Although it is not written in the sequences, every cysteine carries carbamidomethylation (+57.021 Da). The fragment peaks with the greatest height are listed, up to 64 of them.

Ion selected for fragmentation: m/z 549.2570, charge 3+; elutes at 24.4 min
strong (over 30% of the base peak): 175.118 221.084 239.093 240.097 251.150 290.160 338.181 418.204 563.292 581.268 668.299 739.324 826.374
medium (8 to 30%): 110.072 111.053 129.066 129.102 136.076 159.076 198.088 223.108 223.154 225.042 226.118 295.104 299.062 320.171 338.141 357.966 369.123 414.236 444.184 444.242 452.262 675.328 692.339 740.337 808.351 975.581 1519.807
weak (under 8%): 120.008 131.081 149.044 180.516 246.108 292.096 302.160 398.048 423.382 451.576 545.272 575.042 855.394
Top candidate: HLSPQEQSASYQDR
Est. probability: 99%
Close rivals: -
Modified residues: none | Molecular formula: C68H104N22O26 | Error: -0.0 ppm | Explained intensity: 55% | Bond coverage: 9 of 13 | Species: Homo sapiens | Neutral mass: 1644.749 Da | Order taken from the database: H1-L2, P4-Q5, S8-A9, Q12-D13
Fragment matches:
175.12,y1
418.20,y3
581.27,y4
668.30,y5
826.37,y7
251.15,b2
338.18,b3
563.29,b5
692.34,b6
808.35,y7-18
320.17,b3-18
223.15,a2
131.08,internal SA-28
159.08,internal SA
226.12,internal PQ
246.11,internal SAS
110.07,immonium H
136.08,immonium Y

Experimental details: The sample under study is from Homo sapiens. How were the ions fragmented? By HCD.